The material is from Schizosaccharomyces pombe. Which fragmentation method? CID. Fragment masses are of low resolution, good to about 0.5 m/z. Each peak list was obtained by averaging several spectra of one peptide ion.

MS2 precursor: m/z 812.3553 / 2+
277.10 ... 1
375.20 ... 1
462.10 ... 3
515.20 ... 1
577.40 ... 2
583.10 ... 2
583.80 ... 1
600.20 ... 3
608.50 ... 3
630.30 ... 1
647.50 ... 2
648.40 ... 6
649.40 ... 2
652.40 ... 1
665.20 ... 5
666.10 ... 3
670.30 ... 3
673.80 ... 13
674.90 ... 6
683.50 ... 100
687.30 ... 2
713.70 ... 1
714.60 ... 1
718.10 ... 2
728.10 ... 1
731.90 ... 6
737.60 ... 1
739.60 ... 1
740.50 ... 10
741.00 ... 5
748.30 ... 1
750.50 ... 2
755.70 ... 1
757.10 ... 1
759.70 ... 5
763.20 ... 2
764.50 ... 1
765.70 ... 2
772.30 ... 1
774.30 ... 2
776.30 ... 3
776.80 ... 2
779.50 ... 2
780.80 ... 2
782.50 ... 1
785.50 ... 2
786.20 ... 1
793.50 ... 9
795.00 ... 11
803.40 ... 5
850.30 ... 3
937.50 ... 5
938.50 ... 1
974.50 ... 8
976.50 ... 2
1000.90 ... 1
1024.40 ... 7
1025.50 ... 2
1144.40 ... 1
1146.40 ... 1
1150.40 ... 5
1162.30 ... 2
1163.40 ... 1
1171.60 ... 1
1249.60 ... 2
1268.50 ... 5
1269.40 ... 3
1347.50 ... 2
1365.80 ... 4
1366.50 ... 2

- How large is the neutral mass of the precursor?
  Taking the proton mass 1.00728 off the m/z and then multiplying by 2 gives 1622.696 Da.

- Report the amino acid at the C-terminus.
  K (lysine).

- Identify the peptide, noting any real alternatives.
  GSNPPFSSSDWSNNK
Reliability: 99%

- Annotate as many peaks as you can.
  462.10 = y4, 600.20 = b6, 648.40 = y5, 649.40 = y5 13C, 670.30 = b7-NH3, 683.50 = y12++, 740.50 = y13++, 763.20 = y6, 803.40 = precursor-H2O++, 850.30 = y7, 937.50 = y8, 938.50 = y8 13C, 976.50 = b10, 1024.40 = y9, 1025.50 = y9 13C, 1162.30 = b11, 1163.40 = b11 13C, 1268.50 = y11, 1269.40 = y11 13C